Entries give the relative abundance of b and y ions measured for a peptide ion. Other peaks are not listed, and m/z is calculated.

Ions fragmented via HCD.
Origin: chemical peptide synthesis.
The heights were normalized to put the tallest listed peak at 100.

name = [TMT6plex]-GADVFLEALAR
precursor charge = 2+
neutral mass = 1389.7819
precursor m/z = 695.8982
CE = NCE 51
175.119; I=44 y1
246.156; I=7 y2
287.192; I=11 b1
358.229; I=9 b2
359.240; I=3 y3
430.277; I=13 y4
473.256; I=100 b3
559.320; I=2 y5
572.324; I=49 b4
672.404; I=1 y6
719.393; I=36 b5
819.472; I=1 y7
832.477; I=7 b6
918.541; I=3 y8
961.519; I=3 b7

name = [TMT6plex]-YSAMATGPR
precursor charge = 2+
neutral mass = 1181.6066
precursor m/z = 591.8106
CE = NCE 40
175.119; I=100 y1
272.172; I=20 y2
329.193; I=10 y3
393.234; I=21 b1
430.241; I=11 y4
480.266; I=18 b2
551.303; I=40 b3
682.343; I=50 b4
753.380; I=27 b5
790.388; I=30 y8
854.428; I=15 b6
911.449; I=13 b7

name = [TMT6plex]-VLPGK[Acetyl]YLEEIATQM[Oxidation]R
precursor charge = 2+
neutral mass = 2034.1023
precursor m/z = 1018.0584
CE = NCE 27
175.119; I=6 y1
329.239; I=46 b1
442.323; I=100 b2
450.213; I=2 y3
539.375; I=1 b3
551.261; I=3 y4
596.397; I=1 b4
622.298; I=4 y5
735.382; I=5 y6
766.502; I=7 b5
797.401; I=7 y13^2
853.943; I=8 y14^2
864.424; I=4 y7
929.566; I=3 b6
993.467; I=2 y8
1042.650; I=3 b7
1106.551; I=2 y9
1171.692; I=3 b8
1269.614; I=2 y10
1300.735; I=4 b9
1413.819; I=2 b10
1593.794; I=13 y13
1706.878; I=3 y14